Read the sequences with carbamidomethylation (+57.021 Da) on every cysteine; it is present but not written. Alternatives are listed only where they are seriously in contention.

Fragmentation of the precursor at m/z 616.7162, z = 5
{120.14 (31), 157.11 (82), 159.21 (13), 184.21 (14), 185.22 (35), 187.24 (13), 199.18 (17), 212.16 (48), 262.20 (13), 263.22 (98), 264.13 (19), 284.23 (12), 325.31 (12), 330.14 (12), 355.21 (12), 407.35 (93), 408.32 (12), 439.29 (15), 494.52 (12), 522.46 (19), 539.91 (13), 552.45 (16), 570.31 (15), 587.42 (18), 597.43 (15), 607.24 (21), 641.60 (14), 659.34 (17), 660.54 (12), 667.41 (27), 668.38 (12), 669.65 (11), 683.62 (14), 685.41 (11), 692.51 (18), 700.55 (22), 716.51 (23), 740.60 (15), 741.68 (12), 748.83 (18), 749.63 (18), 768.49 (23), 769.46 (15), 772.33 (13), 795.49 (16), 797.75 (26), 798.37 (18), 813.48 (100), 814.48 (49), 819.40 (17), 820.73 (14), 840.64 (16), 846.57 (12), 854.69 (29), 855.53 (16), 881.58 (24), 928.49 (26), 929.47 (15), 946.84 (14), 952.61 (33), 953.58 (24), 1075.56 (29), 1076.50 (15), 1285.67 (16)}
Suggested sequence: ALLTSVLHDDKEFPNPNIFDPGHFLDK - 90%
Modifications: none
Elemental formula: C142H211N35O42
Theoretical neutral mass: 3078.5451 Da
Intensity explained: 42%
From protein: Cytochrome P450 2C8 (CYP2C8, P10632)
Location: 389-415
Protein's organism: Homo sapiens
Neutral mass: 3078.545 Da
Stretches of unproven order: A1-L2, L3-K11, E12-N15, P16-N17, F24-L25, D26-K27
Matched peaks:
{120.14 (31) "imm(F)", 157.11 (82) "a2", 159.21 (13) "none", 184.21 (14) "none", 185.22 (35) "b2", 187.24 (13) "none", 199.18 (17) "none", 212.16 (48) "none", 262.20 (13) "y2", 263.22 (98) "none", 264.13 (19) "none", 284.23 (12) "none", 325.31 (12) "none", 330.14 (12) "none", 355.21 (12) "none", 407.35 (93) "y7 2+", 408.32 (12) "none", 439.29 (15) "none", 494.52 (12) "none", 522.46 (19) "y4", 539.91 (13) "none", 552.45 (16) "none", 570.31 (15) "none", 587.42 (18) "none", 597.43 (15) "b11 2+", 607.24 (21) "none", 641.60 (14) "none", 659.34 (17) "y5", 660.54 (12) "none", 667.41 (27) "none", 668.38 (12) "none", 669.65 (11) "none", 683.62 (14) "none", 685.41 (11) "none", 692.51 (18) "none", 700.55 (22) "y12 2+", 716.51 (23) "y6", 740.60 (15) "none", 741.68 (12) "none", 748.83 (18) "none", 749.63 (18) "none", 768.49 (23) "none", 769.46 (15) "none", 772.33 (13) "none", 795.49 (16) "y7-H2O", 797.75 (26) "none", 798.37 (18) "none", 813.48 (100) "y7", 814.48 (49) "y7 M+1", 819.40 (17) "none", 820.73 (14) "none", 840.64 (16) "none", 846.57 (12) "none", 854.69 (29) "none", 855.53 (16) "none", 881.58 (24) "none", 928.49 (26) "y8", 929.47 (15) "y8 M+1", 946.84 (14) "b17 2+", 952.61 (33) "none", 953.58 (24) "none", 1075.56 (29) "y9", 1076.50 (15) "y9 M+1", 1285.67 (16) "y11-NH3"}

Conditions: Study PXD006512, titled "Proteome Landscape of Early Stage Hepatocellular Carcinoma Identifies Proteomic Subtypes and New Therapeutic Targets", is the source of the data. Sample species: Homo sapiens. Digestion of the proteins employed trypsin. Spectra were acquired by HCD fragmentation; the instrument was Orbitrap Fusion. Expect fragment mass errors of up to 0.5 m/z.